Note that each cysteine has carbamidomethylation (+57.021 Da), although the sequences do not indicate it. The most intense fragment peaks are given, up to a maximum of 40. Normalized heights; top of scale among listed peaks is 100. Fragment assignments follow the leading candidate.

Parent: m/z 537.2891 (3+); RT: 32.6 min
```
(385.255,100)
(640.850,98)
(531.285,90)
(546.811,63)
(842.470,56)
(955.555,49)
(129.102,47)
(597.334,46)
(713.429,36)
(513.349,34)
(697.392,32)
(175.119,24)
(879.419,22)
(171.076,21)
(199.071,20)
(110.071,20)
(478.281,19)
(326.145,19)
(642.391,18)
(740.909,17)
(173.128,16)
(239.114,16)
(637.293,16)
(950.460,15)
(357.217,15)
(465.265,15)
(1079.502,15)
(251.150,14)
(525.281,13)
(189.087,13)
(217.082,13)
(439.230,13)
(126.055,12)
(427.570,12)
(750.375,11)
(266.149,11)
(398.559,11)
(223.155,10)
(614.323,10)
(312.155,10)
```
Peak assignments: 175.12 -> y1 +R | 385.26 -> y3 +PL | 513.35 -> y4 +K | 642.39 -> y5 +E | 713.43 -> y6 +A | 357.22 -> y6²⁺ | 842.47 -> y7 +E | 955.56 -> y8 +L | 478.28 -> y8²⁺ | 546.81 -> y9²⁺ +H | 597.33 -> y10²⁺ +T | 640.85 -> y11²⁺ +S | 427.57 -> y11³⁺ | 697.39 -> y12²⁺ +L | 465.27 -> y12³⁺ | 740.91 -> y13²⁺ +S | 217.08 -> b2 +Q(+0.98)S | 199.07 -> b2-H2O | 312.16 -> b3-H2O | 637.29 -> b6-H2O | 750.38 -> b7-H2O | 879.42 -> b8-H2O | 950.46 -> b9-H2O | 1079.50 -> b10-H2O | 189.09 -> a2 | 531.29 -> precursor-H2O³⁺ | 223.16 -> internal HL-CO | 239.11 -> internal TH | 251.15 -> internal HL | 326.15 -> internal STH | 439.23 -> internal LSTH | 110.07 -> imm(H)
Assignment: Q(+0.98)SLSTHLEAEKPLR
Confidence: almost certain, 99%
Lower-ranked matches: nothing close
Modifications: deamidation on Q1; Elemental formula: C69H116N20O24; Calculated mass: 1608.8471 Da; Explained intensity: 87%; Bonds covered: 12 of 13; Source protein: bMERB domain-containing protein 1 (BMERB1, Q96MC5); Location: 5-18; Organism: Homo sapiens; Precursor neutral mass: 1608.845 Da

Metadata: Organism(s): Homo sapiens. The sample was digested using trypsin. Fragmentation by HCD.